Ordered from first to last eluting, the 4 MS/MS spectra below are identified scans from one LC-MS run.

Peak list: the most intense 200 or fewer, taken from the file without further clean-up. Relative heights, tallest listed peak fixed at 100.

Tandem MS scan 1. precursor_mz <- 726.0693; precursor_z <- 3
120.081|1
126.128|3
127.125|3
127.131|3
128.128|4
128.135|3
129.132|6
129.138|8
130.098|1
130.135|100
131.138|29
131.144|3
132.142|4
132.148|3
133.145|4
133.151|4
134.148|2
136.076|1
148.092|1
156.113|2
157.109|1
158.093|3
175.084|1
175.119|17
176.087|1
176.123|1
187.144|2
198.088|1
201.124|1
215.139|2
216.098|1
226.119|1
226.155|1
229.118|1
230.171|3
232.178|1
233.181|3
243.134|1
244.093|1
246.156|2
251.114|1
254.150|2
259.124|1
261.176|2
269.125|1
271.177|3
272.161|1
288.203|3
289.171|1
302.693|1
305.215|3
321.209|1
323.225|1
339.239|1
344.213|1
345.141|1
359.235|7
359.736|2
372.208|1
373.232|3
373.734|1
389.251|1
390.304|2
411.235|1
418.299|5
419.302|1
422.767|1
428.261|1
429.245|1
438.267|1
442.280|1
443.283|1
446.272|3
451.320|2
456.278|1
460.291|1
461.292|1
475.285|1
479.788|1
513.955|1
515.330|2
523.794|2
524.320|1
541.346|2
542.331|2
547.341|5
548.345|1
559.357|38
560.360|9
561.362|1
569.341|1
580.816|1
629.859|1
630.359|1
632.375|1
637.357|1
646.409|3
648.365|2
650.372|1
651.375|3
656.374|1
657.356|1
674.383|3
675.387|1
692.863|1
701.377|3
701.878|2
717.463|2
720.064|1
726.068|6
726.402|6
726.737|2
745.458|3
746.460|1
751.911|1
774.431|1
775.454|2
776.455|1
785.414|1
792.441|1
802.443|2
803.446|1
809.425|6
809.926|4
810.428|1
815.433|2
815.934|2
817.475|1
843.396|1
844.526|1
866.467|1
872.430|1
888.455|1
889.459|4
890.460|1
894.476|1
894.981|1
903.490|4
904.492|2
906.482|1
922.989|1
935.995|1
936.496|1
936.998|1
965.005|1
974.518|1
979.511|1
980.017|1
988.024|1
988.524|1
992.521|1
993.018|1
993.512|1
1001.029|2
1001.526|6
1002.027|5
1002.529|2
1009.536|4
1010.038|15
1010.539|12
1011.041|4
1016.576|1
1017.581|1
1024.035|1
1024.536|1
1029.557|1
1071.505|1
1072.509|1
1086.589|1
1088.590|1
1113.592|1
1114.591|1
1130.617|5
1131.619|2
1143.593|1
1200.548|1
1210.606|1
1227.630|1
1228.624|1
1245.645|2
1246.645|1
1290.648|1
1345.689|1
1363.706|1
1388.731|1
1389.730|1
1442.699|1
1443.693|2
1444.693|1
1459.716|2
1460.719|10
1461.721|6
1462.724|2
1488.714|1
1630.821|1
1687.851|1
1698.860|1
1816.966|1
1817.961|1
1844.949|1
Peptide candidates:
- (tmtpro)-LEVERDNLTQDLGTLR (confidence 99%)
Interpreted peaks:
175.119	y1
288.203	y2
389.251	y3
446.272	y4
559.357	y5
674.383	y6
802.443	y7
903.490	y8
1016.576	y9
1130.617	y10
1245.645	y11
701.377	y12++
815.433	y14++
418.299	b1
547.341	b2
646.409	b3
775.454	b4
523.794	b6++
580.816	b7++
637.357	b8++
751.911	b10++
809.425	b11++
894.476	b13++
157.109	y1-H2O
158.093	y1-NH3
271.177	y2-NH3
428.261	y4-H2O
429.245	y4-NH3
541.346	y5-H2O
542.331	y5-NH3
656.374	y6-H2O
657.356	y6-NH3
785.414	y7-NH3
1113.592	y10-NH3
1227.630	y11-H2O
1228.624	y11-NH3
692.863	y12-NH3++
1029.557	b6-NH3
1143.593	b7-NH3
935.995	b14-H2O++
390.304	a1
720.064	prec-H2O+++
726.068	prec+++
187.144	internal LT-CO
201.124	internal EV-CO
215.139	internal LT
216.098	internal QD-CO
229.118	internal EV
244.093	internal QD
254.150	internal LGT-H2O
272.161	internal LGT
345.141	internal TQD
305.215	whole tag
126.128	reporter
127.125	reporter
127.131	reporter
128.128	reporter
128.135	reporter
129.132	reporter
129.138	reporter
130.135	reporter
131.138	reporter
131.144	reporter
132.142	reporter
132.148	reporter
133.145	reporter
133.151	reporter
134.148	reporter
176.123	y1 isotope
419.302	b1 isotope
548.345	b2 isotope
560.360	y5 isotope
561.362	y5 2nd isotope
675.387	y6 isotope
701.878	y12++ isotope
726.402	prec+++ isotope
726.737	prec+++ 2nd isotope
776.455	b4 isotope
803.446	y7 isotope
809.926	b11++ isotope
810.428	b11++ 2nd isotope
815.934	y14++ isotope
894.981	b13++ isotope
904.492	y8 isotope
936.496	b14-H2O++ isotope
936.998	b14-H2O++ 2nd isotope
1017.581	y9 isotope
1114.591	y10-NH3 isotope
1131.619	y10 isotope
1246.645	y11 isotope

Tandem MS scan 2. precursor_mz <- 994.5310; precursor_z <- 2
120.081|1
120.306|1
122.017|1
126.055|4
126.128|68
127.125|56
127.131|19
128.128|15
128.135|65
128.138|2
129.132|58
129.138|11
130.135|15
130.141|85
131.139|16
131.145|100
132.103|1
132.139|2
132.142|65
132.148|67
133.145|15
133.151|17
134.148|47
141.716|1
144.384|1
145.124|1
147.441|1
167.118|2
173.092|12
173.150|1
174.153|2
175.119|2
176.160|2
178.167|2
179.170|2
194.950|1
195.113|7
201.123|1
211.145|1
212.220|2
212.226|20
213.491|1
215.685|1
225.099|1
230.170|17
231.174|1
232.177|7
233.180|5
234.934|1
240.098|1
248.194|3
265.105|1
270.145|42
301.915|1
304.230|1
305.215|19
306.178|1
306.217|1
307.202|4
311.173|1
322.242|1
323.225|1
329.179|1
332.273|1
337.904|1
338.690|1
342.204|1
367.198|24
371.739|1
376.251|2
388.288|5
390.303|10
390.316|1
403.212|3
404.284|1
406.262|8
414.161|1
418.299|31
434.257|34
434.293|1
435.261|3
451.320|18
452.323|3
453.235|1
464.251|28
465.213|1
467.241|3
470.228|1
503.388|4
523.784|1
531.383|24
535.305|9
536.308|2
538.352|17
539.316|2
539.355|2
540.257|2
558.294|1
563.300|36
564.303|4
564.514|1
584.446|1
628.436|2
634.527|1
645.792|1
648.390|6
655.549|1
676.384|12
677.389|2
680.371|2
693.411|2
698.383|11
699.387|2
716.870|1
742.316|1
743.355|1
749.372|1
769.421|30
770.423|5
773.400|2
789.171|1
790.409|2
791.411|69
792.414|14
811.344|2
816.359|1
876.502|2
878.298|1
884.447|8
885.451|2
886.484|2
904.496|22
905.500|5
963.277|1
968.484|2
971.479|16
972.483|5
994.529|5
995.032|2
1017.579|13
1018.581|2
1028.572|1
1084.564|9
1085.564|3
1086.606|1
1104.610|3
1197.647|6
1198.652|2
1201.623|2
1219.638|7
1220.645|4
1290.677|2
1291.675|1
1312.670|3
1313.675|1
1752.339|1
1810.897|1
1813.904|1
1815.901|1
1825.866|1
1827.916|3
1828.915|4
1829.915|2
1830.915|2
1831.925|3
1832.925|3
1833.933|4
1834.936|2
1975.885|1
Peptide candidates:
- (tmtpro)-EEIDILSDAC(cam)SK(tmtpro) (confidence 99%)
Interpreted peaks:
451.320	y1
538.352	y2
698.383	y3
769.421	y4
884.447	y5
971.479	y6
1084.564	y7
1197.647	y8
1312.670	y9
434.257	b1
563.300	b2
676.384	b3
791.411	b4
904.496	b5
1017.579	b6
1104.610	b7
1219.638	b8
1290.677	b9
434.293	y1-NH3
680.371	y3-H2O
773.400	b4-H2O
886.484	b5-H2O
1086.606	b7-H2O
1201.623	b8-H2O
406.262	a1
535.305	a2
648.390	a3
876.502	a5
994.529	prec++
201.123	internal LS
342.204	internal IDI
305.215	whole tag
126.128	reporter
127.125	reporter
127.131	reporter
128.128	reporter
128.135	reporter
128.138	reporter
129.132	reporter
129.138	reporter
130.135	reporter
130.141	reporter
131.139	reporter
131.145	reporter
132.139	reporter
132.142	reporter
132.148	reporter
133.145	reporter
133.151	reporter
134.148	reporter
306.217	whole tag isotope
435.261	b1 isotope
452.323	y1 isotope
536.308	a2 isotope
539.355	y2 isotope
564.303	b2 isotope
677.389	b3 isotope
699.387	y3 isotope
770.423	y4 isotope
792.414	b4 isotope
885.451	y5 isotope
905.500	b5 isotope
972.483	y6 isotope
995.032	prec++ isotope
1018.581	b6 isotope
1085.564	y7 isotope
1198.652	y8 isotope
1220.645	b8 isotope
1291.675	b9 isotope
1313.675	y9 isotope

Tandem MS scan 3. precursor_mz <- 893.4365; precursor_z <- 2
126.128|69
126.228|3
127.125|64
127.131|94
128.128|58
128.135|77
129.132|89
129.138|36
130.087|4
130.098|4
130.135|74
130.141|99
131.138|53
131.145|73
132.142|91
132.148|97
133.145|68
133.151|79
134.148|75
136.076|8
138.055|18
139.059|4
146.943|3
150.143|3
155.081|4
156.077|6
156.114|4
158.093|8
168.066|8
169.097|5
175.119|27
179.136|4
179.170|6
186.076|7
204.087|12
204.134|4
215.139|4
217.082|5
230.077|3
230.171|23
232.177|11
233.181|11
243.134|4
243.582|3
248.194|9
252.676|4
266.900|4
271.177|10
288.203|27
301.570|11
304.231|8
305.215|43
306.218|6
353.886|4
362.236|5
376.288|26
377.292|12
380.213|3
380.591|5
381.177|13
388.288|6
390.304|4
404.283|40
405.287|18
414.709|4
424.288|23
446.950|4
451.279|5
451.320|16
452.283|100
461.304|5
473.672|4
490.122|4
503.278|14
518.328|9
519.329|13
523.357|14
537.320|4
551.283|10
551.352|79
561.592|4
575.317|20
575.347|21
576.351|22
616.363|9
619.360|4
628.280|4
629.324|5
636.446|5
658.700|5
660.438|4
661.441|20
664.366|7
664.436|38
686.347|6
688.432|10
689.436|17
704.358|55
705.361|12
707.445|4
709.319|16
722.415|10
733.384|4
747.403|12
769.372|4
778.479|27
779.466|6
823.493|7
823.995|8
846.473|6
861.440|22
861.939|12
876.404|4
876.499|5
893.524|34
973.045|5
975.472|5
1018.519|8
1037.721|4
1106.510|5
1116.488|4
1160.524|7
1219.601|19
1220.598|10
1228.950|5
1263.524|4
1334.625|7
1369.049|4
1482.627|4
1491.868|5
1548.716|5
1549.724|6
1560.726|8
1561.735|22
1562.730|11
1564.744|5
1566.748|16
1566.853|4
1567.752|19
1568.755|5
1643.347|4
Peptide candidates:
- (tmtpro)-M(ox)DLMVGDEASELR (confidence 90%)
- (tmtpro)-MDLM(ox)VGDEASELR (confidence 5%)
The peaks do not settle the modification site.
Interpreted peaks under the best match:
175.119	y1
288.203	y2
575.317	y5
704.358	y6
876.404	y8
975.472	y9
1106.510	y10
1219.601	y11
1334.625	y12
158.093	y1-NH3
271.177	y2-NH3
686.347	y6-H2O
503.278	b2-CH4SO
616.363	b3-CH4SO
747.403	b4-CH4SO
846.473	b5-CH4SO
1018.519	b7-CH4SO
861.440	prec-CH4SO++
305.215	whole tag
126.128	reporter
127.125	reporter
127.131	reporter
128.128	reporter
128.135	reporter
129.132	reporter
129.138	reporter
130.135	reporter
130.141	reporter
131.138	reporter
131.145	reporter
132.142	reporter
132.148	reporter
133.145	reporter
133.151	reporter
134.148	reporter
306.218	whole tag isotope
705.361	y6 isotope
861.939	prec-CH4SO++ isotope
1220.598	y11 isotope

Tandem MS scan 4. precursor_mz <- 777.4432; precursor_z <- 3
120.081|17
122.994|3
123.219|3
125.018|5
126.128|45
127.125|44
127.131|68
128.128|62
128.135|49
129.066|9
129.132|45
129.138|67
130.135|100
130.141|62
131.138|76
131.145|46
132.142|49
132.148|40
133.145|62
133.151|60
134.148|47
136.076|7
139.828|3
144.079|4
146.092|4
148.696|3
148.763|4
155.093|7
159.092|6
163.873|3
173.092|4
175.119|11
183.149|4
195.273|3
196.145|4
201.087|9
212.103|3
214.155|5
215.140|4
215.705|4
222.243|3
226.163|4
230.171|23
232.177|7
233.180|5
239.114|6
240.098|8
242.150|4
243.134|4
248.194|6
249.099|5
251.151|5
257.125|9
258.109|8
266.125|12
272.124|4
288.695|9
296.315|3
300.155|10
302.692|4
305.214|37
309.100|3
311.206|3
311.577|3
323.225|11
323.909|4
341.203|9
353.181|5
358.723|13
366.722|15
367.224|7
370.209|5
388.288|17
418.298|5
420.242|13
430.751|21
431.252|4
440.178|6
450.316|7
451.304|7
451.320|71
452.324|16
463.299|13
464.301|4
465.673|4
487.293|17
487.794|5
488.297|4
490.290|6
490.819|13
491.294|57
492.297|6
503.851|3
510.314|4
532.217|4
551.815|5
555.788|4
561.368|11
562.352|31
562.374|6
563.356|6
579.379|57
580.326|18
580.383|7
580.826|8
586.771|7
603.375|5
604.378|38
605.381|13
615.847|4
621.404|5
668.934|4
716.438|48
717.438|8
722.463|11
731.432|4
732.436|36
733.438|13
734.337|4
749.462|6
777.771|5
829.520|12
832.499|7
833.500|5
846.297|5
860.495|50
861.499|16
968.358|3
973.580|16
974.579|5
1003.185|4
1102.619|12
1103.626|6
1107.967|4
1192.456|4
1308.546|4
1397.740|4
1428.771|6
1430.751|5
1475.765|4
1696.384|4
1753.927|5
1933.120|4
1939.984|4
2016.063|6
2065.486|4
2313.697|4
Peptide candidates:
- (tmtpro)-WIQQIEGAEAALHQK(tmtpro) (confidence 99%)
Interpreted peaks:
451.320	y1
226.163	y1++
579.379	y2
716.438	y3
358.723	y3++
829.520	y4
491.294	b1
604.378	b2
732.436	b3
860.495	b4
973.580	b5
1102.619	b6
1430.751	b10
561.368	y2-H2O
562.352	y2-NH3
463.299	a1
832.499	a4
129.066	internal GA
173.092	internal AE-CO
201.087	internal AE
214.155	internal IQ-CO
215.140	internal IE-CO
240.098	internal EGA-H2O
242.150	internal IQ
243.134	internal IE
251.151	internal LH
257.125	internal QQ
258.109	internal EGA
266.125	internal HQ
272.124	internal AEA
300.155	internal IEG
370.209	internal IQQ
159.092	imm. W
305.214	whole tag
126.128	reporter
127.125	reporter
127.131	reporter
128.128	reporter
128.135	reporter
129.132	reporter
129.138	reporter
130.135	reporter
130.141	reporter
131.138	reporter
131.145	reporter
132.142	reporter
132.148	reporter
133.145	reporter
133.151	reporter
134.148	reporter
452.324	y1 isotope
464.301	a1 isotope
492.297	b1 isotope
562.374	y2-H2O isotope
563.356	y2-NH3 isotope
580.383	y2 isotope
605.381	b2 isotope
717.438	y3 isotope
733.438	b3 isotope
833.500	a4 isotope
861.499	b4 isotope
974.579	b5 isotope
1103.626	b6 isotope

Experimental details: The sample material stems from Rattus norvegicus. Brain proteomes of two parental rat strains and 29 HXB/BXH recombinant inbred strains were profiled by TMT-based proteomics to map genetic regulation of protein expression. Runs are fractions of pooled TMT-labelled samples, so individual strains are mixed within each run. Sample details: material: whole brain. Proteins were proteolysed with trypsin. Fragmentation was carried out by HCD, with Orbitrap Fusion as the instrument.